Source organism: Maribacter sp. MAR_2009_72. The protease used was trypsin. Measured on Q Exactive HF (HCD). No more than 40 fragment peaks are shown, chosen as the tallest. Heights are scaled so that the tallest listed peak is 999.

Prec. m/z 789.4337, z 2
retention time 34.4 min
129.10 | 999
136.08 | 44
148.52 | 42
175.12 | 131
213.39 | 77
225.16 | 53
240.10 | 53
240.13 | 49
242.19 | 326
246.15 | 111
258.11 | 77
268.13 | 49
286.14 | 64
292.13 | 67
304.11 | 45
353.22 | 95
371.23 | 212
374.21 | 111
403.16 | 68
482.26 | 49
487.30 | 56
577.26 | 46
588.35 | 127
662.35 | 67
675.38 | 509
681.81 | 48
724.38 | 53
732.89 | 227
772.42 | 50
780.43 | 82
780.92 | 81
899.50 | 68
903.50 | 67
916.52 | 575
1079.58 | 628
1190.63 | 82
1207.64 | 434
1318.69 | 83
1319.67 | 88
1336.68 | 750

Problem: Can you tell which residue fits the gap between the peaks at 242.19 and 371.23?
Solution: Delta = 129.04; match: glutamate (E) (residue mass 129.04).

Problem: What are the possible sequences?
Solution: LKEQYQLSTLQAR 0.99

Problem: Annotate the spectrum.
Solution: 1336.68 -> y11 | 1079.58 -> y9 | 916.52 -> y8 | 675.38 -> y6 | 1207.64 -> y10 | 242.19 -> b2 | 732.89 -> y12(2+) | 371.23 -> b3 | 175.12 -> y1 | 588.35 -> y5 | 246.15 -> y2 | 374.21 -> y3 | 353.22 -> b3-H2O | 1319.67 -> y11-NH3 | 1190.63 -> y10-NH3 | 780.43 -> precursor-H2O(2+) | 780.92 -> precursor-NH3(2+) | 258.11 -> int. EQ | 899.50 -> y8-NH3 | 662.35 -> b5 | 292.13 -> int. QY | 903.50 -> b7 | 487.30 -> y4 | 724.38 -> y12-NH3(2+) | 240.10 -> int. EQ-H2O | 225.16 -> b2-NH3 | 482.26 -> b4-NH3 | 136.08 -> imm. Y

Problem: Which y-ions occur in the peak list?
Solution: y1, y2, y3, y4, y5, y6, y8, y9, y10, y11 and y12.

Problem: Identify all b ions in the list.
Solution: b2, b3, b5 and b7.

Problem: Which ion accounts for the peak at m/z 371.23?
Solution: m/z 371.23 is b3: the first 3 residues (LKE), charge 1+.

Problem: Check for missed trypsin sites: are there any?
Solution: 1, C-terminal to K2.